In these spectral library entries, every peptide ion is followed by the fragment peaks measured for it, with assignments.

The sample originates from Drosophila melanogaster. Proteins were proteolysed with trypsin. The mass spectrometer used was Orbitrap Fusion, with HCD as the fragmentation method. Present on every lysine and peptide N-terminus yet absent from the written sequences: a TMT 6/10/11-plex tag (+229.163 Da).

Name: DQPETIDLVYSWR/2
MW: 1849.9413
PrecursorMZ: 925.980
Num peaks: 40
136.076 9 imm(Y)
158.092 7 y1-NH3
159.092 15 imm(W)
175.119 35 y1
230.170 55 intact tag
273.212 21
274.118 9 int SW
330.166 8 int TID
344.171 16 y2-NH3
345.197 98 b1
361.198 9 y2
362.223 19
376.275 11
431.203 9 y3-NH3
445.260 43 a2
448.230 8 y3
473.255 66 b2
556.261 13 int PETID
594.267 10 y4-NH3
611.293 14 y4
671.356 9 a4
699.351 24 b4
710.361 10 y5
782.389 8 b5-H2O
800.399 23 b5
823.446 100 y6
913.483 10 b6
916.973 7 p-H2O^2+
917.470 12 p-NH3^2+
938.473 15 y7
1028.509 75 b7
1051.557 8 y8
1141.593 26 b8
1152.604 18 y9
1240.662 14 b9
1378.699 48 y11
1489.734 18 y12-NH3
1506.757 20 y12
1693.821 16
1695.827 20
Assignment confidence: confident

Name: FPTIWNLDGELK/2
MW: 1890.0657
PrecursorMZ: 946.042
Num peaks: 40
173.150 3
176.160 5
181.097 5 int PT-H2O
186.153 3
188.160 5
199.108 6 int PT
229.167 3
230.170 100 intact tag
294.181 5 int PTI-H2O
301.129 3 int WN
312.191 5 int PTI
349.243 36 a1
376.275 30 y1
377.238 55 b1
474.291 4 b2
489.359 22 y2
531.313 4
547.344 4 a3
575.339 19 b3
612.314 3 int PTIWN
618.402 5 y3
644.397 4
660.428 14 a4
670.413 3 b4-H2O
675.423 53 y4
688.423 17 b4
733.399 3
790.450 20 y5
846.507 4 a5
874.503 8 b5
903.535 12 y6
914.512 10
988.545 9 b6
1017.577 18 y7
1203.656 19 y8
1216.655 10 b8
1316.740 3 y9
1402.718 4 b10
1514.840 15 y11
1733.944 5
Assignment confidence: confident

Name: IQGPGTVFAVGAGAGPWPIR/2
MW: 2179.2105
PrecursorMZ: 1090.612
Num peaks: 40
120.081 6 imm(F)
175.119 15 y1
183.149 6
230.170 100 intact tag
315.259 41 a1
343.254 50 b1
368.229 22 y3-NH3
376.275 8
385.255 10 y3
443.317 11 a2
471.312 49 b2
528.334 22 b3
577.354 6
668.388 6 y5
676.422 7
682.408 6 b5
725.409 6 y6
755.460 6 a6
783.455 14 b6
853.468 7 y8
882.524 11 b7
981.525 16 y10
1029.592 11 b8
1080.593 7 y11
1081.597 9 p-H2O^2+
1082.600 9
1100.629 10 b9
1151.630 11 y12
1199.697 6 b10
1298.699 16 y13
1299.700 19 y13 13C
1397.766 6 y14
1398.769 9 y14 13C
1652.888 9 y17
1653.891 17 y17 13C
1709.910 11 y18
1710.911 22 y18 13C
1821.947 7
1837.967 6 y19
1838.970 14
Assignment confidence: confident

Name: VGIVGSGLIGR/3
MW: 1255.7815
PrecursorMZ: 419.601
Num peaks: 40
143.118 5 int GI-CO
145.061 2 int GS
158.093 6 y1-NH3
171.113 3 int GI
172.108 2
175.119 15 y1
184.072 6
199.181 3
215.114 10 y2-NH3
220.133 6
230.170 14 intact tag
232.140 18 y2
258.145 3 int SGL
269.161 4
287.171 8
297.156 3
301.244 10 a1
315.166 6 int GSGL
321.190 3 y7-H2O^2+
328.198 7 y3-NH3
329.238 16 b1
345.224 34 y3
358.265 4 a2
386.260 95 b2
400.255 2
458.308 11 y4
471.349 53 a3
499.344 100 b3
515.330 26 y5
570.418 4 a4
594.336 4
598.413 13 b4
602.362 12 y6
624.345 2
641.373 11 y7-H2O
655.434 11 b5
659.384 41 y7
742.467 3 b6
758.452 2 y8
799.488 5 b7
Assignment confidence: confident